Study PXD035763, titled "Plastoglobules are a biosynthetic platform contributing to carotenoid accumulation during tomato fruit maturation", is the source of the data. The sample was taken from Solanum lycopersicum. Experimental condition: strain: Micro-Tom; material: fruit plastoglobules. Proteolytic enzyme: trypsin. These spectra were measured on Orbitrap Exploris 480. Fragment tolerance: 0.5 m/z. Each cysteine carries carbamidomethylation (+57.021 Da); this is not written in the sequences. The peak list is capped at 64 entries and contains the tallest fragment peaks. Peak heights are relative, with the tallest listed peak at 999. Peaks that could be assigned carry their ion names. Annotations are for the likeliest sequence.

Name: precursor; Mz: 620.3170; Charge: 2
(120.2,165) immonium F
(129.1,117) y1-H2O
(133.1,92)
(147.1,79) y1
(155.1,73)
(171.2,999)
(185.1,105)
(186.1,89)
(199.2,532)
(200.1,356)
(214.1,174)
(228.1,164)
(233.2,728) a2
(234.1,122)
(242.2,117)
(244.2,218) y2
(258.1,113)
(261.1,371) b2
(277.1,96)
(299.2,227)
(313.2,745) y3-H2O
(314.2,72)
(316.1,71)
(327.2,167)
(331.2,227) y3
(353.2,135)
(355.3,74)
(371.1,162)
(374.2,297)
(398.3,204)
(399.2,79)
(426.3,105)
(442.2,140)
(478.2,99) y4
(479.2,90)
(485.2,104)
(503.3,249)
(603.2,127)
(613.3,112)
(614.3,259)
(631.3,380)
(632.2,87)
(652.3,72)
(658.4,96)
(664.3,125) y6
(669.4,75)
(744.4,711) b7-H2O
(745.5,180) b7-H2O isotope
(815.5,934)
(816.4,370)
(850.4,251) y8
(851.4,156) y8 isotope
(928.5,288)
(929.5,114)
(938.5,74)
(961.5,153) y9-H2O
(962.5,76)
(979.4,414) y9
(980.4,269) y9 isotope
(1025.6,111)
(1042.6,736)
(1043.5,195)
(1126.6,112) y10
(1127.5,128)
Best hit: LFEGESVFSPK
Certainty: confident, 99%
Calculated mass: 1238.6183 Da | Precursor error: +0.9 ppm | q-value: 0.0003 | From protein: Subtilisin-like protease SBT1.7 (A0A3Q7HKM1) | Position in protein: 1082-1092 | Order not shown by the fragments: G4-E5, S6-V7